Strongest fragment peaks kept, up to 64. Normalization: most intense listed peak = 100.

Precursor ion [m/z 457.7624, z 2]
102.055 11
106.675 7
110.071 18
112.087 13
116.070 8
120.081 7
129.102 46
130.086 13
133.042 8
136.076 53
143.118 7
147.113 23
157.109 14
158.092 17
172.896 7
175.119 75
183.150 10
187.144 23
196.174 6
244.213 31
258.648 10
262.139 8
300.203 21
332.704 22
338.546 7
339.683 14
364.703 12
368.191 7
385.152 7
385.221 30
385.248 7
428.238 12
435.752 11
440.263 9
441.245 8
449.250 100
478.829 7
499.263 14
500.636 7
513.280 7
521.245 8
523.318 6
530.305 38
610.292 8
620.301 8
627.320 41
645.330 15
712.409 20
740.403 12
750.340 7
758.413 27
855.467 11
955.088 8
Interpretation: RLDNQIR
P(correct): 99%
Molecular formula: C37H67N15O12; Explained intensity: 47%; Backbone bonds with an ion: 6 of 6; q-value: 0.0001; Source protein: 5'-3' exoribonuclease (EHI_133330, C4MB40); Residues: 424-430; Taxon: Entamoeba histolytica; Order not shown by the fragments: none
Fragment assignments: y1 175.119; y4 530.305; y5 645.330; y6 758.413; b3 385.221; b4 499.263; b5 627.320; b6 740.403; y1-H2O 157.109; y1-NH3 158.092; y4-NH3 513.280; b3-NH3 368.191; b5-NH3 610.292; a6 712.409; p-NH3^2 449.250; imm. R-NH3 112.087

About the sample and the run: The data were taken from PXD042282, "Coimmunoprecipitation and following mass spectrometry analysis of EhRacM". Sample species: Entamoeba histolytica HM-1:IMSS. Sample conditions: strain: HM-1:IMSS; material: trophozoites; genotype: empty vector (pEhEx-HA mock); treatment: DSP crosslinking; medium: BIS medium; extract: anti-HA co-immunoprecipitation eluate. The peptides come from proteins digested with trypsin. Note that the instrument was Orbitrap Fusion Lumos.